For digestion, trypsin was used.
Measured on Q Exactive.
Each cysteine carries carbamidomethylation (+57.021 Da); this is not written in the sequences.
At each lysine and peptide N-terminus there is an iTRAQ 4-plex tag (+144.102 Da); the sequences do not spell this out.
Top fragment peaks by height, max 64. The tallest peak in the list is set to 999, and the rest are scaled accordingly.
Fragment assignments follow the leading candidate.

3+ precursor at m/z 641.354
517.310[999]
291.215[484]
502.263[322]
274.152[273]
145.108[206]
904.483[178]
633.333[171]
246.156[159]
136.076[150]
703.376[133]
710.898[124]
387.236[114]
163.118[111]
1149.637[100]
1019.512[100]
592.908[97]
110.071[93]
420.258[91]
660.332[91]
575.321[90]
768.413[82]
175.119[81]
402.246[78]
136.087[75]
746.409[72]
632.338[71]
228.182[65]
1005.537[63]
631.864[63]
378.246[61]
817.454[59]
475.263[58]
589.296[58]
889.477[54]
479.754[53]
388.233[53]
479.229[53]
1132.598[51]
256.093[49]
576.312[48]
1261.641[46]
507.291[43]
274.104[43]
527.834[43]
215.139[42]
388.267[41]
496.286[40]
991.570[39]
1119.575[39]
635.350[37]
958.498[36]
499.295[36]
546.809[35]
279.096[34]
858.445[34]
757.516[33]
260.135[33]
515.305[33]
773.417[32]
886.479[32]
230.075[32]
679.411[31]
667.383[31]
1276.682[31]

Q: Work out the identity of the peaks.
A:
145.108  tag ion
246.156  a1
256.093  int. N[Deamidated]SA-H2O
274.104  int. N[Deamidated]SA
274.152  b1
291.215  y1
387.236  b2
388.233  int. KD
402.246  y2-H2O
420.258  y2
475.263  int. SKD
496.286  y6++
499.295  y3-H2O
502.263  b3
517.310  y3
546.809  y7++
575.321  y8++
576.312  int. TSKD
589.296  b4
631.864  y9++
632.338  y4
635.350  prec-H2O+++
660.332  b5
667.383  y10++
703.376  b11++
710.898  y11++
768.413  y12++
773.417  b6
991.570  y6
1149.637  y8

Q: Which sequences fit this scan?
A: ELN[Deamidated]SAIGTSKDPEK
ID confidence: very strong
Next best: none

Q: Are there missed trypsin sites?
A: 1, C-terminal to K10.

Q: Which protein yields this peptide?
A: L-lactate dehydrogenase (Ldhal6b, Q8BVP2), residues 263 to 276.